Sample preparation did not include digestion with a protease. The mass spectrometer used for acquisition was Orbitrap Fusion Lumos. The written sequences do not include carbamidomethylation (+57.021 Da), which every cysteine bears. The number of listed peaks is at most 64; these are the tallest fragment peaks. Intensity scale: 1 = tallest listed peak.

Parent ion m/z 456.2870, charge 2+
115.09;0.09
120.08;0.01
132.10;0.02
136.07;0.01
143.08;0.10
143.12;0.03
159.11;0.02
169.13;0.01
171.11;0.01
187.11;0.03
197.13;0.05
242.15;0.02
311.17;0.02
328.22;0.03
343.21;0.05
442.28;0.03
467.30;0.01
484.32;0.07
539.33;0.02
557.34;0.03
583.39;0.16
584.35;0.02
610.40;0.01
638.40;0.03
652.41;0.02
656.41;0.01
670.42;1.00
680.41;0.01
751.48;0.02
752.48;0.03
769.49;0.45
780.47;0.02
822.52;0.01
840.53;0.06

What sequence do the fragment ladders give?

A precursor at m/z 456.2870 with charge 2+ means a neutral mass of 910.559 Da.

y series, reading in from the C-terminus, initial value water plus a proton (19.018):
y1 132.10: +113.08 = L/I
y3 328.22: +196.12 = a mass that would fit P + V
y4 484.32: +156.10 = R
y5 583.39: +99.07 = V
y6 670.42: +87.03 = S
y7 769.49: +99.07 = V
y8 840.53: +71.04 = A
MH+ minus the last y ion: 71.04 = A

Reading the b ions from the N-terminus, with a proton (1.007) as the start:
b2 143.08: +142.07 = a gap consistent with A + A
b3 242.15: +99.07 = V
b? 584.35: +342.20 = a mass that would fit R + W
b? 780.47: +196.12 = a mass that would fit P + V
From the final b ion to the full peptide (MH+, water subtracted): 113.09 = L/I

Result: AAVSVR[196.12]L, incomplete where a mass is shown. Any L could be I.

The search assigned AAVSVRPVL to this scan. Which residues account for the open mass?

PV weighs 196.121, for the gap of 196.12.
Calculated mass 910.560 Da; observed 910.559 Da.

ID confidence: 99%
Explained peaks: y1 132.10, y3 328.22, y4 484.32, y5 583.39, y6 670.42, y7 769.49, y8 840.53, b2 143.08, b3 242.15, b6 584.35, b8 780.47, y4-17 467.30, y6-18 652.41, y7-18 751.48, y8-18 822.52, b4-18 311.17, a2 115.09, a8 752.48, internal AV-28 143.12, internal VS-28 159.11, internal PV-28 169.13, internal AV 171.11, internal VS 187.11, internal PV 197.13, internal SVR 343.21, internal VSVR 442.28